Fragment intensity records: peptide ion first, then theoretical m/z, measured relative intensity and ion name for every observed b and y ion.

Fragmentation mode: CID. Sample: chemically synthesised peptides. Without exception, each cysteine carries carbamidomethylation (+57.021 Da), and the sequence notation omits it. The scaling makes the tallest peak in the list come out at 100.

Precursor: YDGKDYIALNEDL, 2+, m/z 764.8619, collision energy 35
247.129 5 y_2
279.098 3 b_2
376.171 4 y_3
428.198 7 b_7 2+
463.716 1 b_8 2+
464.214 3 b_4
490.214 35 y_4
520.258 4 b_9 2+
577.280 11 b_10 2+
579.241 9 b_5
597.306 2 y_10 2+
603.298 24 y_5
625.817 7 y_11 2+
641.801 17 b_11 2+
674.336 57 y_6
683.330 4 y_12 2+
699.315 63 b_12 2+
742.304 45 b_6
787.420 12 y_7
855.388 100 b_7
926.425 42 b_8
950.483 7 y_8
1039.510 99 b_9
1065.510 3 y_9
1153.552 16 b_10
1250.626 8 y_11
1282.595 15 b_11
1397.622 1 b_12

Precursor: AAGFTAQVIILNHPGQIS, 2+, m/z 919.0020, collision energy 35
347.171 1 b_4
448.219 3 b_5
501.267 17 y_5
519.256 3 b_6
638.326 18 y_6
647.315 11 b_7
695.396 3 y_13 2+
717.399 4 b_14 2+
745.909 3 b_15 2+
746.383 24 b_8
752.369 64 y_7
809.939 27 b_16 2+
819.454 3 y_15 2+
847.965 7 y_16 2+
859.467 38 b_9
865.453 86 y_8
866.481 100 b_17 2+
883.483 5 y_17 2+
972.551 39 b_10
978.537 59 y_9
1085.635 31 b_11
1091.621 48 y_10
1190.689 20 y_11
1199.678 14 b_12
1318.748 11 y_12
1336.737 19 b_13
1389.785 7 y_13
1490.811 4 b_15

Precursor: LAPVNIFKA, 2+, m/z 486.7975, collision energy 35
185.128 6 b_2
394.737 100 y_7 2+
430.255 1 y_8 2+
442.274 6 b_8 2+
592.345 2 y_5
608.377 1 b_6
755.445 3 b_7
788.466 22 y_7

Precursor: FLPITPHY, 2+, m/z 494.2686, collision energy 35
261.160 14 b_2
364.192 100 y_6 2+
471.297 1 b_4
517.241 2 y_4
727.377 35 y_6

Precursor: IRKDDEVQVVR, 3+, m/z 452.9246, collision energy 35
175.119 12 y_1
199.647 2 b_3 2+
251.161 3 y_4 2+
257.161 4 b_4 2+
270.192 6 b_2
274.187 16 y_2
300.695 6 y_5 2+
314.674 38 b_5 2+
365.216 4 y_6 2+
373.256 48 y_3
379.196 15 b_6 2+
398.287 8 b_3
422.730 4 y_7 2+
428.730 31 b_7 2+
480.243 2 y_8 2+
492.759 9 b_8 2+
501.314 100 y_4
513.314 6 b_4
542.293 9 b_9 2+
544.291 3 y_9 2+
591.828 5 b_10 2+
600.383 18 y_5
622.341 1 y_10 2+
628.341 13 b_5
729.425 10 y_6
757.384 11 b_6
856.452 6 b_7